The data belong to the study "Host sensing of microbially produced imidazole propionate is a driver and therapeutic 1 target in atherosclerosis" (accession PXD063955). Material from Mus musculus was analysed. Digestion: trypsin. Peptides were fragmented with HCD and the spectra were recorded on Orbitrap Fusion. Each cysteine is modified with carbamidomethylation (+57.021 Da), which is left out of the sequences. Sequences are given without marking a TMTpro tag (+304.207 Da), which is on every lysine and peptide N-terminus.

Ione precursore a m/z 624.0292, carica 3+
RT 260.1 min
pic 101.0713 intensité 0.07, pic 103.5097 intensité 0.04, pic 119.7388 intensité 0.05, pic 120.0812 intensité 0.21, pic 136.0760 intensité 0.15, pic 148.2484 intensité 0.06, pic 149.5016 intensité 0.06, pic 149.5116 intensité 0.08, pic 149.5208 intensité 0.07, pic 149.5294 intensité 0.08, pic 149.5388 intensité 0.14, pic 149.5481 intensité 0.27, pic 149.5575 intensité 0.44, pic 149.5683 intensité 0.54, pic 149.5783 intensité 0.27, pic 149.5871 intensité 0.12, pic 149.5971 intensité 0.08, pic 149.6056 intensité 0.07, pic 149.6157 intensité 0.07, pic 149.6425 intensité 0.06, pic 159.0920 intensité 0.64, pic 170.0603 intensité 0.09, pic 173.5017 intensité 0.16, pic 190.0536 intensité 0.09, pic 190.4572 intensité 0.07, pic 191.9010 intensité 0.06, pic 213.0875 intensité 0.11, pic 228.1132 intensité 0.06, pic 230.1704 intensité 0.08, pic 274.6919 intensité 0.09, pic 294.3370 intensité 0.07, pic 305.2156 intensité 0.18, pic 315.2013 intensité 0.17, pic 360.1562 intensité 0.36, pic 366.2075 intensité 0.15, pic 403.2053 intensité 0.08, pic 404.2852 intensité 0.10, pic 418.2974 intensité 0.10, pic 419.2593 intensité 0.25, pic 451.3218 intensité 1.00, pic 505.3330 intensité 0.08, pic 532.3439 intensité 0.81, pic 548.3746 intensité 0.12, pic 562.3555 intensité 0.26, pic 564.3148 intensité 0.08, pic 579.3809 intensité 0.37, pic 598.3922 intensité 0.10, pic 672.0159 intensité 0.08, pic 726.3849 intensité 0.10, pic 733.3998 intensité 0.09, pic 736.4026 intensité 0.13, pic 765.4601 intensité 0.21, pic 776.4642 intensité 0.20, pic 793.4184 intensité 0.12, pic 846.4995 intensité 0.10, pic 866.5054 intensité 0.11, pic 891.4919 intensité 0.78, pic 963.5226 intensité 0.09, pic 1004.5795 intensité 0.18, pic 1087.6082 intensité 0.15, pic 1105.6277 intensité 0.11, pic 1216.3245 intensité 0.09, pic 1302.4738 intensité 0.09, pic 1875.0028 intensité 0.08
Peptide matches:
#1 NLPFDLTWQK | near certain
Formula: C76[13C]14H138N16[15N]4O22
Protein's organism: Mus musculus
Stretches of unproven order: P3-F4
Peak labels: 101.07 = Imm-Q; 120.08 = Imm-F; 159.09 = Imm-W; 305.22 = intact tag; 360.16 = internal PFD; 419.26 = b1; 451.32 = y1; 532.34 = b2; 562.36 = y2-NH3; 579.38 = y2; 765.46 = y3; 776.46 = b4; 866.51 = y4; 891.49 = b5; 1004.58 = b6; 1087.61 = b7-H2O; 1105.63 = b7